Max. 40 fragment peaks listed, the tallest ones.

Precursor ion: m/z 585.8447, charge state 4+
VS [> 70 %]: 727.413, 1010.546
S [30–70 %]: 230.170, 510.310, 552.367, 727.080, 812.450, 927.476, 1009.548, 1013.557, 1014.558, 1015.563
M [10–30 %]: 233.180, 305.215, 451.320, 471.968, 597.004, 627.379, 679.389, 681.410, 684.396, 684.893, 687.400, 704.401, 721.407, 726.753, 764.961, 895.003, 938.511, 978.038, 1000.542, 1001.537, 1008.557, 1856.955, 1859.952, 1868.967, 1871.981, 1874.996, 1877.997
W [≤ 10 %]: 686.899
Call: [+304.2071]-K[+304.2071]K[+304.2071]EDDMETK[+304.2071] (0.99)
Modified residues: a TMTpro tag on the N-terminus, a TMTpro tag on K1, a TMTpro tag on K2 and a TMTpro tag on K9; Calculated mass: 2339.3513 Da; Precursor mass error: -0.7 ppm; Matched intensity: 25%; Backbone bonds with an ion: 5 of 8; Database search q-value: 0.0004; Protein match: Protein phosphatase methylesterase 1 (PPME1, Q9Y570); Position in protein: 272-280; Precursor neutral mass: 2339.350 Da; Residues whose order the peaks leave open: K1-D4
Fragment assignments: 305.22 [whole tag] | 451.32 [y1] | 471.97 [b4 3+] | 510.31 [b5 3+] | 552.37 [y2] | 597.00 [b7 3+] | 681.41 [y3] | 764.96 [b5 2+] | 812.45 [y4] | 895.00 [b7 2+] | 927.48 [y5]

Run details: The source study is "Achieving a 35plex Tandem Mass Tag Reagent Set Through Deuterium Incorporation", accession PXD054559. Species: Homo sapiens. The sample: material: cells. The peptides come from proteins digested with trypsin. For these spectra the fragmentation method was HCD.